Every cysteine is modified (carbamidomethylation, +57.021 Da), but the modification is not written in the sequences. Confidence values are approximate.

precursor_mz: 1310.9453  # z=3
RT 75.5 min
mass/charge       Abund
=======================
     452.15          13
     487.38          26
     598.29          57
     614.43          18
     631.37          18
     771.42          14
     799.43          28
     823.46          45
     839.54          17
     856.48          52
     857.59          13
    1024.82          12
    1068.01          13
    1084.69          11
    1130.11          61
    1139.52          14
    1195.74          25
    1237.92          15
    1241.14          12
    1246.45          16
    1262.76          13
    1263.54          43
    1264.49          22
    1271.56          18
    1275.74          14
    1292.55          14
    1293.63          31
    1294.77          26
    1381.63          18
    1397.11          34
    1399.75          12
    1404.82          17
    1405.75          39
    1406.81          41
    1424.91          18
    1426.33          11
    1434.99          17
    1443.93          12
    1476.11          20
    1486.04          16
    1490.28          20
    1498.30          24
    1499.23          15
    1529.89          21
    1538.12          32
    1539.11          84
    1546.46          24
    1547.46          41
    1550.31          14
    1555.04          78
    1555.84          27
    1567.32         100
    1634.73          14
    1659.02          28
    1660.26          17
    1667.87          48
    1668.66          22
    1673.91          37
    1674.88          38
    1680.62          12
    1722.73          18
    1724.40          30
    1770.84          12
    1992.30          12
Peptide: no confident match
Precursor neutral mass: 3929.814 Da

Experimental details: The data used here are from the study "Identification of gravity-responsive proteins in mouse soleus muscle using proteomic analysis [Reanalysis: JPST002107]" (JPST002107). In terms of species, the sample is from Mus musculus. Proteomic study of mouse soleus muscle under altered gravity (spaceflight, hypergravity and hindlimb unloading) to find gravity-responsive proteins linked to muscle and bone loss. Muscles from male C57BL/6J mice were analysed against matched controls, and soluble and insoluble protein fractions appear to have been measured separately. The sample: strain: C57BL/6J; material: soleus muscle; treatment: hypergravity. The peptides result from digestion with trypsin. Mass spectrometer used: LTQ Orbitrap Elite. Fragment m/z values are accurate only to about 0.5.